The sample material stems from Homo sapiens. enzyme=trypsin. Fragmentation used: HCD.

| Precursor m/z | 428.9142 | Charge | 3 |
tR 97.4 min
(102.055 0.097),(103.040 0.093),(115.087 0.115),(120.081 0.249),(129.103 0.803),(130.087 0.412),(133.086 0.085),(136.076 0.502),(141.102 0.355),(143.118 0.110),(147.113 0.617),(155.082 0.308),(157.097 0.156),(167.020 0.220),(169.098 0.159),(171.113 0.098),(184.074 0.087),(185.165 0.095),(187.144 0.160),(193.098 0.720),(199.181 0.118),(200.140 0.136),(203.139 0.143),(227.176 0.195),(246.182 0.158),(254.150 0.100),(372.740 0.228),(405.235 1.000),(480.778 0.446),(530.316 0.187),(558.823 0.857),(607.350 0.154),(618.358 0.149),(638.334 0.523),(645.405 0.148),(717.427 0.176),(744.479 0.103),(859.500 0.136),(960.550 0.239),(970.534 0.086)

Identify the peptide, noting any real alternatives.
1. APGVTDVLRSAAK [0.99]

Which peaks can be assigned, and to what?
* 147.113 = y1
* 645.405 = y6
* 744.479 = y7
* 372.740 = y7++
* 859.500 = y8
* 960.550 = y9
* 480.778 = y9++
* 530.316 = y10++
* 558.823 = y11++
* 607.350 = y12++
* 405.235 = y12+++
* 169.098 = b2
* 129.103 = y1-H2O
* 130.087 = y1-NH3
* 200.140 = y2-H2O
* 141.102 = a2
* 254.150 = internal-PGV